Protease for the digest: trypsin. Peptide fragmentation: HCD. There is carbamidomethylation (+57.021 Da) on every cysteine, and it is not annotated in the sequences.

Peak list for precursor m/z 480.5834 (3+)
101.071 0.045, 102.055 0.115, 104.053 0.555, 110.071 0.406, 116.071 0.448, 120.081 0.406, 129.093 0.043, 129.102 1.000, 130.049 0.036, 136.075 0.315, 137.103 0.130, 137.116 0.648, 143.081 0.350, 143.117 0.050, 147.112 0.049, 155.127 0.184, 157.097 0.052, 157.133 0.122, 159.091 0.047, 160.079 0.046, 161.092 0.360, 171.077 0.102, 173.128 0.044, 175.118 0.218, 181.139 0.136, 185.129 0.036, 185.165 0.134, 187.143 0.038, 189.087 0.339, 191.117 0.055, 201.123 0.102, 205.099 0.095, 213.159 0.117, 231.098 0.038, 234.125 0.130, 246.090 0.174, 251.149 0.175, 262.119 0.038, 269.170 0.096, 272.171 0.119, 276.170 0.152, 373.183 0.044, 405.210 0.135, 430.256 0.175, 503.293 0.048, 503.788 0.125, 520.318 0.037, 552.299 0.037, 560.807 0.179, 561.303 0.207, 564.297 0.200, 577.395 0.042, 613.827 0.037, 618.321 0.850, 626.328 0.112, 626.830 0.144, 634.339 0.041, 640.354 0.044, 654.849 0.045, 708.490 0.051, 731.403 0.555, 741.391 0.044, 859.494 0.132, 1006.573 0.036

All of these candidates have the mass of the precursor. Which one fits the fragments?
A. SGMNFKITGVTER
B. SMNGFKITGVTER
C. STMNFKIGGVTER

Candidate C: STMNFKIGGVTER.

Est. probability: 99%
Peak identities: y1 (175.118); y3 (405.210); y5 (561.303); y6 (618.321); y7 (731.403); y8 (859.494); y8²⁺ (430.256); y9 (1006.573); y9²⁺ (503.788); y10²⁺ (560.807); y11²⁺ (626.328); b2 (189.087); y10-NH3²⁺ (552.299); b2-H2O (171.077); a2 (161.092); int(GV-CO) (129.102); int(GV) (157.097); int(VT-CO) (173.128); int(VT) (201.123); int(TE) (231.098); int(NF-CO) (234.125); int(MN) (246.090); int(NF) (262.119); int(FK) (276.170); imm. E (102.055); imm. M (104.053); imm. F (120.081); y11²⁺ isotope (626.830)